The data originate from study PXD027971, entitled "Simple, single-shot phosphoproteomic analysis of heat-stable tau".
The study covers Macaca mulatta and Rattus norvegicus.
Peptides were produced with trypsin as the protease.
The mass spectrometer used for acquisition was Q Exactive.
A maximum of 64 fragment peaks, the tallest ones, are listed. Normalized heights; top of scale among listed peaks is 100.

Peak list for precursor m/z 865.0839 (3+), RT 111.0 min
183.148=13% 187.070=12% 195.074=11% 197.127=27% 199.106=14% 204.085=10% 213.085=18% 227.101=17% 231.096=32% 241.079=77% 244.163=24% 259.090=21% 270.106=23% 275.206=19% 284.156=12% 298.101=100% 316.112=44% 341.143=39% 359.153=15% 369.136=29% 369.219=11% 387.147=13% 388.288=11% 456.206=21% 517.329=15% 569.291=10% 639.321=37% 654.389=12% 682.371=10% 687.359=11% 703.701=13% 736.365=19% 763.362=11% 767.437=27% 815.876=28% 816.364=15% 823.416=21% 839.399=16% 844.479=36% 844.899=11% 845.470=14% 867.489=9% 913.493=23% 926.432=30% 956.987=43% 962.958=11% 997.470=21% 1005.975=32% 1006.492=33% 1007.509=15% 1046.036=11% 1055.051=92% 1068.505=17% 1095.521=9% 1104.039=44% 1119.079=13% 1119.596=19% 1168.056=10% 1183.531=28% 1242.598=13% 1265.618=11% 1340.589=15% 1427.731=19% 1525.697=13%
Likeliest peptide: EEGAPVSGDLLGKAEES[Phospho]PTEELKK [90%]
Mods: phosphorylation on S17; Formula: C107H178N27O45P; Monoisotopic mass: 2592.2208 Da; Intensity explained: 61%; Cleavages seen: 10 of 23; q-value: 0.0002; Order not shown by the fragments: P5-V6, S7-L11, G12-K13, A14-S17, P18-E20
Assignments: 275.206: y2, 388.288: y3, 517.329: y4, 844.479: y7, 1340.589: y11, 1525.697: y13, 763.362: y13^2, 1005.975: y18^2, 1104.039: y20^2, 1168.056: y22^2, 259.090: b2, 316.112: b3, 387.147: b4, 1068.505: b11, 913.493: y8-98, 1242.598: y11-98, 1427.731: y13-98, 956.987: y18-98^2, 997.470: y18-17^2, 1055.051: y20-98^2, 1095.521: y20-17^2, 1119.079: y22-98^2, 241.079: b2-18, 298.101: b3-18, 369.136: b4-18, 231.096: a2, 359.153: a4, 187.070: internal EG, 197.127: internal PV, 199.106: internal PT, 284.156: internal PVS, 456.206: internal PVSGD, 569.291: internal PVSGDL